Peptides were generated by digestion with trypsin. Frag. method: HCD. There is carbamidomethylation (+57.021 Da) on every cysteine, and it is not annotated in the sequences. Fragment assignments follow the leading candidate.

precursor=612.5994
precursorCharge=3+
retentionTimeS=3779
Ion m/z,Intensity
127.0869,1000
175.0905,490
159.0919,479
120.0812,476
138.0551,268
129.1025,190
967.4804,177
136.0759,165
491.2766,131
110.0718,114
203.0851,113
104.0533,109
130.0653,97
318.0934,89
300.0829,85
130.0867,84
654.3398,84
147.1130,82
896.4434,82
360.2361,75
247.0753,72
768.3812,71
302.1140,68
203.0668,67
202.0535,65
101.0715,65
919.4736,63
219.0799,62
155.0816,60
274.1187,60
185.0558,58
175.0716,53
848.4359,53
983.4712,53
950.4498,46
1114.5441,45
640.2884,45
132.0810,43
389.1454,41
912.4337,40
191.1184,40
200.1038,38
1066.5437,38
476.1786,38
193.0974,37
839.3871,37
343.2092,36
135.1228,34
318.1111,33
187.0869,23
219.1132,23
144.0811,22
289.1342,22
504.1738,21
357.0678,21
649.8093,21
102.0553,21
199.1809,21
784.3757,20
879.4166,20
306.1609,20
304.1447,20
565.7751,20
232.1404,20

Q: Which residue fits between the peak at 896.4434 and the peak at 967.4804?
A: Taking the difference yields 71.0370, in agreement with alanine (A), residue mass 71.0371.

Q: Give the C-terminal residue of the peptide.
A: Lysine, written K.

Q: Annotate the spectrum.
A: 147.11 -> y(1), 360.24 -> y(3), 491.28 -> y(4), 654.34 -> y(5), 768.38 -> y(6), 896.44 -> y(7), 967.48 -> y(8), 1114.54 -> y(9), 219.08 -> b(2), 129.10 -> y(1)-18, 130.09 -> y(1)-17, 343.21 -> y(3)-17, 879.42 -> y(7)-17, 950.45 -> y(8)-17, 155.08 -> b(2)-64, 300.08 -> internal DSD-18, 318.09 -> internal DSD, 389.15 -> internal SDW, 504.17 -> internal DSDW, 101.07 -> imm Q, 104.05 -> imm M, 120.08 -> imm F, 136.08 -> imm Y, 159.09 -> imm W

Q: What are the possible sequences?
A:
1. AM(+15.99)DSDWFAQNYMGRK (confidence 98%)

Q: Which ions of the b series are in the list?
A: b2.

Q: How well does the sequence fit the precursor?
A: With a calculated m/z of 612.5995, the error comes to -0.2 ppm.

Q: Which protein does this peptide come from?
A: Trifunctional enzyme subunit beta, mitochondrial (Hadhb, Q99JY0), residues 393 to 407.